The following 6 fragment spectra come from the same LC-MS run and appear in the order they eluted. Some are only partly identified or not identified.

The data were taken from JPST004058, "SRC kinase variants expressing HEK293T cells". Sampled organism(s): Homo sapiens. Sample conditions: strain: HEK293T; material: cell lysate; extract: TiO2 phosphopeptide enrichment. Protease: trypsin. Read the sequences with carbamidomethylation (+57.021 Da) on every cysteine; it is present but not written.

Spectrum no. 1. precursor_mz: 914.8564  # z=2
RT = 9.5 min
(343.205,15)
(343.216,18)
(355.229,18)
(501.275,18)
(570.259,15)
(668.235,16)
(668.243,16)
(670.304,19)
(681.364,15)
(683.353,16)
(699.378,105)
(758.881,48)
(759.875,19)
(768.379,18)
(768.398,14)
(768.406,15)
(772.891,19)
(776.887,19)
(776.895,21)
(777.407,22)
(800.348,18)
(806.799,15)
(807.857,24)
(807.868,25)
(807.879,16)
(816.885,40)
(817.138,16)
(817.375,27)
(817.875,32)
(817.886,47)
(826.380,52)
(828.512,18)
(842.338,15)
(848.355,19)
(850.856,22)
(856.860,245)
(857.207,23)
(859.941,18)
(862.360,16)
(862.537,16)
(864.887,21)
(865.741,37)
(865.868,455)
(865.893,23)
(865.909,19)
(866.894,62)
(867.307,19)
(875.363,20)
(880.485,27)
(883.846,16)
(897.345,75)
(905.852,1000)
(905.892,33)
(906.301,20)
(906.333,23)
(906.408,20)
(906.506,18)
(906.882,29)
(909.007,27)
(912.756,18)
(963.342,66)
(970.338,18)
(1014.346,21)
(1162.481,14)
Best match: ES(+79.97)RSQS(+79.97)KS(+79.97)PTGTPAR (0.35) or ESRS(+79.97)QS(+79.97)KS(+79.97)PTGTPAR (0.20) or anything else (0.45)
The site of the modification is ambiguous.
Precursor neutral mass: 1827.698 Da
Interpreted peaks under the best match: 343.205 y3, 501.275 y5, 570.259 b5-H3PO4, 668.243 b5, 681.364 y7-H2O, 699.378 y7, 768.398 y8-H3PO4, 848.355 y8-H2O, 865.868 precursor-H3PO4²⁺, 905.852 precursor-H2O²⁺, 906.333 precursor-NH3²⁺, 963.342 b7

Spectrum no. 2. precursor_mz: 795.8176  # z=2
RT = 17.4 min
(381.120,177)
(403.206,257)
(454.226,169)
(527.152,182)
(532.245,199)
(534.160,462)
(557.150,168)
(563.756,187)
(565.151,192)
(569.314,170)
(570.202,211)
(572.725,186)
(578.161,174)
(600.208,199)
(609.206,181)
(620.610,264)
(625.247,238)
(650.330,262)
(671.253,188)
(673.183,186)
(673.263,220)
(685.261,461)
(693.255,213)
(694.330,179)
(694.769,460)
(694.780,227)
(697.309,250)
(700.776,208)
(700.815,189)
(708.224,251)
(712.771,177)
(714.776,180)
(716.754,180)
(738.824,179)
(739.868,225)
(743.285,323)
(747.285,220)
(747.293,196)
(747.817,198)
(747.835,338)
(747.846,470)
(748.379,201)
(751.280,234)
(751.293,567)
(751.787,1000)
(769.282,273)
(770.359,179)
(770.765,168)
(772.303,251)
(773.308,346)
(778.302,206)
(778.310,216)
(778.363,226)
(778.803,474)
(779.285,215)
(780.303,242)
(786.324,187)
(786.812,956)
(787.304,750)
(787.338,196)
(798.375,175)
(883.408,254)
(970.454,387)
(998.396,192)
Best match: WTGHGGTVSSSSY(+79.97)NA (0.20) or WTGHGGTVSSSS(+79.97)YNA (0.15) or WTGHGGTVSSS(+79.97)SYNA (0.15) or WTGHGGTVSS(+79.97)SSYNA (0.05) or anything else (0.45)
The site of the modification is ambiguous.
Precursor neutral mass: 1589.621 Da
Interpreted peaks under the best match: 534.160 y4, 563.756 b12-H2O²⁺, 685.261 b13-H2O²⁺, 697.309 b7, 708.224 y6, 751.293 b14²⁺, 778.363 b8-H2O, 786.812 precursor-H2O²⁺, 787.304 precursor-NH3²⁺, 883.408 b9, 970.454 b10

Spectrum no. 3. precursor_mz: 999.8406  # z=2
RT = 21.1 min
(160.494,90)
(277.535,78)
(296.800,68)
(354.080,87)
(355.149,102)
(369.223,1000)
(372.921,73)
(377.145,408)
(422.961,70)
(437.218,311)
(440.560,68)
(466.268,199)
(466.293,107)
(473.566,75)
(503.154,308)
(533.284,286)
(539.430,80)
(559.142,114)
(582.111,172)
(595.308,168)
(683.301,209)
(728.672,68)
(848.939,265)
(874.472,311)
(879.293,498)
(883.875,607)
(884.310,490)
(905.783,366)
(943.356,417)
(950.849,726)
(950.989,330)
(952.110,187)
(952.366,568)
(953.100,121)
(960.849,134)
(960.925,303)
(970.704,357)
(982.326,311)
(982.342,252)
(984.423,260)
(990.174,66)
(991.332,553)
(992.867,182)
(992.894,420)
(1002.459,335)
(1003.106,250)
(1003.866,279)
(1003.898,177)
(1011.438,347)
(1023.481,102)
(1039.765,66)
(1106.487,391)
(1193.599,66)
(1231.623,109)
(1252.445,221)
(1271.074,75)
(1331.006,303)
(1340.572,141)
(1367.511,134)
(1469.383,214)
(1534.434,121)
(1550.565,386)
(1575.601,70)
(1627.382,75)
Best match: unknown
Precursor neutral mass: 1997.667 Da

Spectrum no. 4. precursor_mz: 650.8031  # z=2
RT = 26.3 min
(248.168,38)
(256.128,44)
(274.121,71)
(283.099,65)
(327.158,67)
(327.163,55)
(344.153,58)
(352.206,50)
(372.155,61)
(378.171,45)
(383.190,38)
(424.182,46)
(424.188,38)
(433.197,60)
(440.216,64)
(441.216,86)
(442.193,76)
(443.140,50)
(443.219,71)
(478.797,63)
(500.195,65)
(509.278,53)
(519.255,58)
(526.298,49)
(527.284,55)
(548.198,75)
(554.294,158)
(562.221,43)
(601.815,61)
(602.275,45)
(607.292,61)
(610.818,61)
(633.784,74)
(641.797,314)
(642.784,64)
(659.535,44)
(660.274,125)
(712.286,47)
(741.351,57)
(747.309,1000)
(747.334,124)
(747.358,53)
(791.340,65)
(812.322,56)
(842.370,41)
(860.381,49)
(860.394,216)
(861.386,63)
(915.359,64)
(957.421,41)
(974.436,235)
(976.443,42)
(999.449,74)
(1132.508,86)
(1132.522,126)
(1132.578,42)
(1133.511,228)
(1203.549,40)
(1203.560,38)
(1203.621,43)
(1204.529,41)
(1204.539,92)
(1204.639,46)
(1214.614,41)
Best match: PASANISLY(+79.97)ER (0.99)
Modified residues: phosphorylation on Y9
Chemical formula: C53H86N15O21P
Precursor neutral mass: 1299.592 Da
Interpreted peaks: 256.128 b3, 327.163 b4, 424.182 b5-NH3, 441.216 b5, 526.298 a6, 554.294 b6, 601.815 precursor-H3PO4²⁺, 602.275 y10²⁺, 641.797 precursor-H2O²⁺, 660.274 y4, 747.309 y5, 860.394 y6, 957.421 y7-NH3, 974.436 y7, 1132.508 y9, 1203.549 y10

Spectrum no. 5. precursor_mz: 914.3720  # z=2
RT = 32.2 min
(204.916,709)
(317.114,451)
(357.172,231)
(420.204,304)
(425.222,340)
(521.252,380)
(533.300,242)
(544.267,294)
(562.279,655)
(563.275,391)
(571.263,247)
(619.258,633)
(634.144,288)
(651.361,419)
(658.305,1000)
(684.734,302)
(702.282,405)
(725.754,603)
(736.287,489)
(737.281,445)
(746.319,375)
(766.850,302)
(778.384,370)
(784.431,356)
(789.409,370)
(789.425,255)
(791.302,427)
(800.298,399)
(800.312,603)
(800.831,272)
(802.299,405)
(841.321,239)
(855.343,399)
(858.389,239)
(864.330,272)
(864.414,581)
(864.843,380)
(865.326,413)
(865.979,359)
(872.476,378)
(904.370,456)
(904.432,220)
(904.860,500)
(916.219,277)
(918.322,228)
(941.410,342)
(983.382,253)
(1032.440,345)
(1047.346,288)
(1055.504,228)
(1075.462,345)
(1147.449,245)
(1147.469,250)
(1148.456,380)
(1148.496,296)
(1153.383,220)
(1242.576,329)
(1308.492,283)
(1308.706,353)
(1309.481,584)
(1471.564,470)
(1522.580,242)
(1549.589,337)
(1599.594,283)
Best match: VQEYCY(+79.97)DNIHFMK as its M+1 isotope (0.50) or VQEY(+79.97)CYDNIHFMK as its M+1 isotope (0.40)
The site of the modification is ambiguous.
Precursor neutral mass: 1826.729 Da (M+1 peak)
Interpreted peaks under the best match: 357.172 b3, 425.222 y3, 544.267 y4-H2O, 562.279 y4, 789.409 y6, 791.302 y11-H2O²⁺, 800.298 y11²⁺, 855.343 y12-H2O²⁺, 864.330 y12²⁺, 904.432 y7, 904.860 precursor-H2O²⁺, 1147.469 y8, 1549.589 b11, 1599.594 y11

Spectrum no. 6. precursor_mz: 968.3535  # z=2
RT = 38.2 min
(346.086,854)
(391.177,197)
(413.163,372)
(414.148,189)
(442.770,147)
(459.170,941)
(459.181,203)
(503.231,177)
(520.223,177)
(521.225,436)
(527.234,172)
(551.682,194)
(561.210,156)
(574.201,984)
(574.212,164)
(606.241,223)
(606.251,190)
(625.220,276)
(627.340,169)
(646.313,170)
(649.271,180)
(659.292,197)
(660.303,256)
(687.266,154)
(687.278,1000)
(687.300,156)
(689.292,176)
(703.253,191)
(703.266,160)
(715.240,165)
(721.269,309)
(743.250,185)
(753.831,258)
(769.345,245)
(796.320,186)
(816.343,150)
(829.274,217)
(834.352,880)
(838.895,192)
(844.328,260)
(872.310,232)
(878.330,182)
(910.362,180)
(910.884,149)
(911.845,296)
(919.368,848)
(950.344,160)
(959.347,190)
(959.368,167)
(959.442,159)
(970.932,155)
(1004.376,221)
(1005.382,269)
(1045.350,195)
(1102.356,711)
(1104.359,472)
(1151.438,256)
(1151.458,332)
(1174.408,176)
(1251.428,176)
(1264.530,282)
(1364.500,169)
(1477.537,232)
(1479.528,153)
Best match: DDDIDLFGS(+79.97)DNEEEDK (0.99)
Modified residues: phosphorylation on S9
Chemical formula: C75H111N18O40P
Precursor neutral mass: 1934.692 Da
Interpreted peaks: 346.086 b3, 391.177 y3, 459.170 b4, 520.223 y4, 551.682 y9²⁺, 574.201 b5, 625.220 y10²⁺, 649.271 y5, 659.292 a6, 687.278 b6, 816.343 b7-H2O, 834.352 b7, 844.328 y14-H2O²⁺, 878.330 y7, 919.368 precursor-H3PO4²⁺, 959.347 precursor-H2O²⁺, 1004.376 y9-H3PO4, 1005.382 y9-H3PO4+i, 1045.350 y8, 1102.356 y9, 1151.458 y10-H3PO4, 1264.530 y11-H3PO4, 1477.537 y12